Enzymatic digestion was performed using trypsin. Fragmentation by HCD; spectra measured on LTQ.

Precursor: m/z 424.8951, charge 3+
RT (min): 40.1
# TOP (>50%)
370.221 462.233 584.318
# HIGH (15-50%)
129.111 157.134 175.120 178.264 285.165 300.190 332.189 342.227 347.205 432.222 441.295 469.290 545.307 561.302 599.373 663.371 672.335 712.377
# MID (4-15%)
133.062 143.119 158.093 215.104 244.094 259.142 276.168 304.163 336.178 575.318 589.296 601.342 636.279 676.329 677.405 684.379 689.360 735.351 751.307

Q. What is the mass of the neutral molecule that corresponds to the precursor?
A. That works out to 1271.663 Da: (m/z − 1.00728) × 3.

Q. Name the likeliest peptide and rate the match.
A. RGGVVDQVDATR 99%

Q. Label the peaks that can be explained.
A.
158.093	y1-NH3
175.120	y1
215.104	int(VD)
244.094	int(DQ)
259.142	y2-NH3
276.168	y2
336.178	y6-H2O(2+)
342.227	a4
347.205	y3
370.221	b4
441.295	a5
462.233	y4
469.290	b5
561.302	y5
584.318	b6
672.335	y6-NH3
684.379	a7
689.360	y6
712.377	b7